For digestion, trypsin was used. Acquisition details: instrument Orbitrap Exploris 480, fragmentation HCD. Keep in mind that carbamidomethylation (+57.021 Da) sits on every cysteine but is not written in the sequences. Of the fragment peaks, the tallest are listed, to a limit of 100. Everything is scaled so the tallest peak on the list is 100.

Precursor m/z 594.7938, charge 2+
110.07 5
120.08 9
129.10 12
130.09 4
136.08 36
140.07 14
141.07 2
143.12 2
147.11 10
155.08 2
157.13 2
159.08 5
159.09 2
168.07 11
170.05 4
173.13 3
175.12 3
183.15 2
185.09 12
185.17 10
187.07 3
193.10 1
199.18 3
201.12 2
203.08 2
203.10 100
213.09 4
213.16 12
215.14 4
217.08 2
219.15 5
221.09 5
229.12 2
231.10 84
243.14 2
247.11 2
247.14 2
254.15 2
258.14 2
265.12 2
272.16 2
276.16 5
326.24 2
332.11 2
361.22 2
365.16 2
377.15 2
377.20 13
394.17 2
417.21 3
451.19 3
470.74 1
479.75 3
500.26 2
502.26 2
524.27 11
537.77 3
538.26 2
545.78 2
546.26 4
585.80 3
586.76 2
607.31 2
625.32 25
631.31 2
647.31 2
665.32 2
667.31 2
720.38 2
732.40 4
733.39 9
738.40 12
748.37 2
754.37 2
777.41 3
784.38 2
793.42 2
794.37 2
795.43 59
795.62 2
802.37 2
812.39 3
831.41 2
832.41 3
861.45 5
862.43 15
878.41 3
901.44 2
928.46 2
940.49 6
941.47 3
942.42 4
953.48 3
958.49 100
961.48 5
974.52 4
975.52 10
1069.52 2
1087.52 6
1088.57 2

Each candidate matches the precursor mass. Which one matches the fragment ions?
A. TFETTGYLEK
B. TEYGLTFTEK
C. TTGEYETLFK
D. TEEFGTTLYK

Candidate B: TEYGLTFTEK.

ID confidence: 0.99
Ion assignments: 958.49 -> y8, 203.10 -> a2, 231.10 -> b2, 795.43 -> y7, 136.08 -> imm Y, 625.32 -> y5, 377.20 -> y3, 738.40 -> y6, 129.10 -> y1-H2O, 524.27 -> y4, 147.11 -> y1, 120.08 -> imm F, 1087.52 -> y9, 221.09 -> int YG, 276.16 -> y2, 213.09 -> b2-H2O, 546.26 -> b5-H2O, 130.09 -> y1-NH3, 215.14 -> int LT, 777.41 -> y7-H2O, 812.39 -> b7, 479.75 -> y8++, 272.16 -> int GLT, 794.37 -> b7-H2O, 1069.52 -> y9-H2O, 254.15 -> int GLT-H2O, 607.31 -> y5-H2O, 394.17 -> b3, 258.14 -> y2-H2O, 193.10 -> int YG-CO, 470.74 -> y8-H2O++